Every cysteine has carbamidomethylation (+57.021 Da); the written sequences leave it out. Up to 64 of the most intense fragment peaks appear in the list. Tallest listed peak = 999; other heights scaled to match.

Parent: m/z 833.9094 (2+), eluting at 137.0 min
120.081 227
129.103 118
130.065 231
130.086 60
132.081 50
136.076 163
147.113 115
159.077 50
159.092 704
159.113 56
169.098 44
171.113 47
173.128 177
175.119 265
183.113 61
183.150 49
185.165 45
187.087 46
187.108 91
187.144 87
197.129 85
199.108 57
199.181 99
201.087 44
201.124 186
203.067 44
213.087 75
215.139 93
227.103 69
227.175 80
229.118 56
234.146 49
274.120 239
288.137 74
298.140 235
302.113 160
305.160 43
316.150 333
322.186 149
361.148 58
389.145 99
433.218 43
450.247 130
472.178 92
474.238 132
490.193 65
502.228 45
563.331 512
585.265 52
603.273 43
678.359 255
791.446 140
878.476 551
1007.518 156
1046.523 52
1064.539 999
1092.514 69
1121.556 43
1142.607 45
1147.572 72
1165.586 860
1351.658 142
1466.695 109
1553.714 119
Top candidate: ISDWTGESIDLQFR
Reliability: 0.99
Formula: C74H111N19O25; Theoretical neutral mass: 1665.7999 Da; Share of listed intensity explained: 77%; Bond coverage: 13 of 13; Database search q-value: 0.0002; Organism: Caenorhabditis elegans; Measured neutral mass: 1665.804 Da; Order not fixed by the main ion series: none
Peak assignments:
  175.119 y1
  322.186 y2
  450.247 y3
  563.331 y4
  678.359 y5
  791.446 y6
  878.476 y7
  1007.518 y8
  1064.539 y9
  1165.586 y10
  1351.658 y11
  1466.695 y12
  1553.714 y13
  201.124 b2
  316.150 b3
  502.228 b4
  603.273 b5
  305.160 y2-NH3
  433.218 y3-NH3
  1046.523 y9-H2O
  1147.572 y10-H2O
  183.113 b2-H2O
  298.140 b3-H2O
  585.265 b5-H2O
  173.128 a2
  474.238 a4
  159.077 int(TG)
  203.067 int(SD)
  229.118 int(ID)
  274.120 int(DW-CO)
  302.113 int(DW)
  389.145 int(SDW)
  490.193 int(SDWT)
  120.081 Imm-F
  159.092 Imm-W

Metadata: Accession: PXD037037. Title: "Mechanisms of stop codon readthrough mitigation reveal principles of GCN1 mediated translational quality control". Species listed for the study: Caenorhabditis elegans and Homo sapiens. The peptides result from digestion with trypsin. Instrument: Q Exactive HF; fragmentation: HCD.